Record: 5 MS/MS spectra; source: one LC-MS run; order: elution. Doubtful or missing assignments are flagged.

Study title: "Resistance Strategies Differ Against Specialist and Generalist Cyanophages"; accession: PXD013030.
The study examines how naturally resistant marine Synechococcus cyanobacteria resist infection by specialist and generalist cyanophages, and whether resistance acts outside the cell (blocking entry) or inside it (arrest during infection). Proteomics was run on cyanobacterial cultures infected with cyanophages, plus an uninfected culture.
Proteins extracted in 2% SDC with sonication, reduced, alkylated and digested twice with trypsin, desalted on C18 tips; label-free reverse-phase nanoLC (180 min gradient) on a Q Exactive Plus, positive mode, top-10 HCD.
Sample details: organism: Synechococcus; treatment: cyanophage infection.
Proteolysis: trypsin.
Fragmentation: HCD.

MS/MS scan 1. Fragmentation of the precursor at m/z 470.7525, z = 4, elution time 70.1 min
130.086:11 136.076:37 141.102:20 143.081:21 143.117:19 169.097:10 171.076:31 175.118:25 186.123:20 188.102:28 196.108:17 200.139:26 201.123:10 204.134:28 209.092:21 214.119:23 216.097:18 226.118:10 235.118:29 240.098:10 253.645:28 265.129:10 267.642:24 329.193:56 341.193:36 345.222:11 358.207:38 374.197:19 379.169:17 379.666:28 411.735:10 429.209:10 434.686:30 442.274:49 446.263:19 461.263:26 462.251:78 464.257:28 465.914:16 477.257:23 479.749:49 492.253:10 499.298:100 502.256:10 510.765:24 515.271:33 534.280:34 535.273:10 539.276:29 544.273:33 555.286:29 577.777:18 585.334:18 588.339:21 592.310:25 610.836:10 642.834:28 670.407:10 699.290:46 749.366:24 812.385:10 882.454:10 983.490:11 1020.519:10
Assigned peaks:
204.134	y2 +GK
341.193	y3 +H
555.286	y5 +VD
749.366	y7 +GH
1020.519	y10 +GTI
510.765	y10^2
534.280	b4
267.642	b4^2
374.197	b6^2 +VN
130.086	y1-NH3
186.123	y2-H2O
502.256	y10-NH3^2
226.118	b2-NH3
Putative peptide: NKPH(+57.02)VNIGTIGHVDHGK
Match confidence: less likely, 25%
Other contenders: (+57.02)-NKPHVNIGTIGHVDHGK (less likely, 5%)

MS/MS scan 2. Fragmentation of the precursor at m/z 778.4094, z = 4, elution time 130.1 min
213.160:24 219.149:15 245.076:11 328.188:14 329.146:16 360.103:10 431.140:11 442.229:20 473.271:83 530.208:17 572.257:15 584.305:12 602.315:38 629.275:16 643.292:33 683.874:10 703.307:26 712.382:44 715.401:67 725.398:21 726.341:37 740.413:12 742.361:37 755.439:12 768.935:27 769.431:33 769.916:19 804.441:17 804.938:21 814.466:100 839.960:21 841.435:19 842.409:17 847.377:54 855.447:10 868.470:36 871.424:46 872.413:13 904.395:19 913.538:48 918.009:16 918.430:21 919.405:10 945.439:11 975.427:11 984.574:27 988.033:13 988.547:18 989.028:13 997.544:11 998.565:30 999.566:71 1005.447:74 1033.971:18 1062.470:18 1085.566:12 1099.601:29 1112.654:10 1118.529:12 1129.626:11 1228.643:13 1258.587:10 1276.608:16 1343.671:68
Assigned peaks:
847.377	y8
918.430	y9 +A
1005.447	y10 +S
1118.529	y11 +I
1276.608	y13 +GT
755.439	b6
712.382	b13^2
768.935	b14^2 +I
804.441	b15^2 +A
868.470	b16^2 +Q
918.009	b17^2 +V
1258.587	y13-H2O
871.424	y18-NH3^2
988.033	b19-H2O^2
329.146	int. EQA
769.431	b14^2+i
804.938	b15^2+i
Putative peptide: IK(+57.02)EQAKPIADSNAIAQVGTISAGNDEEVGK
Match confidence: less likely, 15%
Other contenders: IKEQAK(+57.02)PIADSNAIAQVGTISAGNDEEVGK (less likely, 15%); IKE(+57.02)QAKPIADSNAIAQVGTISAGNDEEVGK (less likely, 5%)

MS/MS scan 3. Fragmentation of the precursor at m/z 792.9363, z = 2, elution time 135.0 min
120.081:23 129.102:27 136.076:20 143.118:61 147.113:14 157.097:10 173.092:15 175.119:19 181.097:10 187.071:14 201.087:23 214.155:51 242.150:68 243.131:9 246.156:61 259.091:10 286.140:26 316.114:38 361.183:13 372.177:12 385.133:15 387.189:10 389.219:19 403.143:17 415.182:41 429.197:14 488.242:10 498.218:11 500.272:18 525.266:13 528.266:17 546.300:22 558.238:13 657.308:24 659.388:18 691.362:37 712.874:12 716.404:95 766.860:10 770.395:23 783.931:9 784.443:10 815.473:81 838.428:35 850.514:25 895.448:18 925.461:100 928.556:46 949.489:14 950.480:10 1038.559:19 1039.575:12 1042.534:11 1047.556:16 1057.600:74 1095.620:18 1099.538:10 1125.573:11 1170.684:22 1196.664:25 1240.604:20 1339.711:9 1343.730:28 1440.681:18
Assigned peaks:
175.119	y1 +R
246.156	y2 +A
361.183	y3 +D
546.300	y4 +K(+57.02)
659.388	y5 +I
716.404	y6 +G
815.473	y7 +V
928.556	y8 +I
1057.600	y9 +E
1170.684	y10 +I
157.097	b2 +VG
286.140	b3 +E
415.182	b4 +E
528.266	b5 +I
657.308	b6 +E
770.395	b7 +I
1039.575	b10 +VGI
1339.711	b12 +K(+57.02)D
129.102	a2
387.189	a4
500.272	a5
783.931	prec-H2O^2
187.071	int. GE
243.131	int. EI
259.091	int. EE
316.114	int. GEE
372.177	int. EEI
429.197	int. GEEI
Putative peptide: VGEEIEIVGIK(+57.02)DAR
Match confidence: more likely than not, 75%

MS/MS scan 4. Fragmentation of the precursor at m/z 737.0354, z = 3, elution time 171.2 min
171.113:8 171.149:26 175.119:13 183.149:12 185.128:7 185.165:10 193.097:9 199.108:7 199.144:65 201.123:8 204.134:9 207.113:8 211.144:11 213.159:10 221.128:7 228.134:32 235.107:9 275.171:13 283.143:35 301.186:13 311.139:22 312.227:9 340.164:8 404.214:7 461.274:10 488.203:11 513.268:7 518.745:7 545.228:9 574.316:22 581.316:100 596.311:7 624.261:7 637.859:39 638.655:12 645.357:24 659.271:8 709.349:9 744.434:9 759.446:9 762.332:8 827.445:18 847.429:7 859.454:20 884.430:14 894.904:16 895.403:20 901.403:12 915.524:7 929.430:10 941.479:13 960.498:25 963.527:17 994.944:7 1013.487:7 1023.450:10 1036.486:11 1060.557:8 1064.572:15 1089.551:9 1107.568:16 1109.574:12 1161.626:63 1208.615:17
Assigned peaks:
275.171	y3 +GAK
404.214	y4 +E
574.316	y6 +GI
645.357	y7 +A
859.454	y9 +DV
960.498	y10 +T
1107.568	y11 +F
1208.615	y12 +T
228.134	b2 +VQ
901.403	b8
201.123	y2-NH3
1089.551	y11-H2O
513.268	int. PSTQV
Putative peptide: VQMEPSTQVTFTDVAGIEGAK via the M+1 peak
Match confidence: almost certain, 99%
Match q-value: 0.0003
Stretches of unproven order: V1-Q2, M3-Q8, D13-V14, G16-I17, G19-K21

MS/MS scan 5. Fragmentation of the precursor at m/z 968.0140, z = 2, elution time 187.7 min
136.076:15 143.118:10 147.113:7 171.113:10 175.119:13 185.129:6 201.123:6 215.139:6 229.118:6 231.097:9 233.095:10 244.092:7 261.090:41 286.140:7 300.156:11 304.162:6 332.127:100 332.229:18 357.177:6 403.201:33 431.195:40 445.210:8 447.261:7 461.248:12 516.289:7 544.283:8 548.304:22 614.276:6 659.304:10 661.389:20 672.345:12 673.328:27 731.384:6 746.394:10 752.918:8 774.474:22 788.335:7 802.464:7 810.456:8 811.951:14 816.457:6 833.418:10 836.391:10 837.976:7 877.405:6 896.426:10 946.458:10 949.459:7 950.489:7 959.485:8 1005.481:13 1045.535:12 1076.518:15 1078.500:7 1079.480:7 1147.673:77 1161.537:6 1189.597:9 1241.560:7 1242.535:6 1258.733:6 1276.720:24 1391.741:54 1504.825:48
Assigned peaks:
147.113	y1 +K
332.229	y2 +K(+57.02)
447.261	y3 +D
548.304	y4 +T
661.389	y5 +L
774.474	y6 +L
1147.673	y9 +PYI
1276.720	y10 +E
1391.741	y11 +D
1504.825	y12 +L
752.918	y12^2
837.976	y14^2 +AV
261.090	b2 +ME
332.127	b3 +A
431.195	b4 +V
544.283	b5 +L
659.304	b6 +D
1161.537	b10
233.095	a2
403.201	a4
516.289	a5
143.118	int. AV-CO
171.113	int. AV
201.123	int. LD-CO
215.139	int. LT
229.118	int. LD
300.156	int. EAV
136.076	Imm-Y
Putative peptide: MEAVLDEPYILLTDK(+57.02)K
Match confidence: highly likely, 90%
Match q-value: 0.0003
Stretches of unproven order: M1-E2, P8-I10